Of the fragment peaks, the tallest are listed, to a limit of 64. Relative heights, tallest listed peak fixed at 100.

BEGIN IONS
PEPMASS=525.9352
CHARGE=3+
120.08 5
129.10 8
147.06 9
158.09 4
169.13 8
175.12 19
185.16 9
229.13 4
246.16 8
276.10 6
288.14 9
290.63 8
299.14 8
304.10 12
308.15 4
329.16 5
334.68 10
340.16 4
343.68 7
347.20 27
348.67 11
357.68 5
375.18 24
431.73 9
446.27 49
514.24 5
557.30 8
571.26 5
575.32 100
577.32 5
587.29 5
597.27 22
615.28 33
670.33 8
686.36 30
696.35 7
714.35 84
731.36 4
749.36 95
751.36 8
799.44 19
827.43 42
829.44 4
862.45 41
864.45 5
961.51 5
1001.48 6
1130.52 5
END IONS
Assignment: [Carbamidomethyl]-GRDQGSVIMEVTAR
Chance of being right: 0.20
Close rivals: GRDQGSVIM[Carbamidomethyl]EVTAR (0.20); GRD[Carbamidomethyl]QGSVIMEVTAR (0.05)
Marked peaks (best match): {"158.09": "y1-NH3", "175.12": "y1", "229.13": "y2-NH3", "246.16": "y2", "347.20": "y3", "446.27": "y4", "514.24": "b4", "557.30": "y5-H2O", "571.26": "b5", "575.32": "y5", "1001.48": "b9", "1130.52": "b10"}

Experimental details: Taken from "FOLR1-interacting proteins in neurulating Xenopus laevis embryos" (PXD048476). The origin of the sample is Xenopus laevis. Proteins were proteolysed with trypsin. The instrument used was Q Exactive.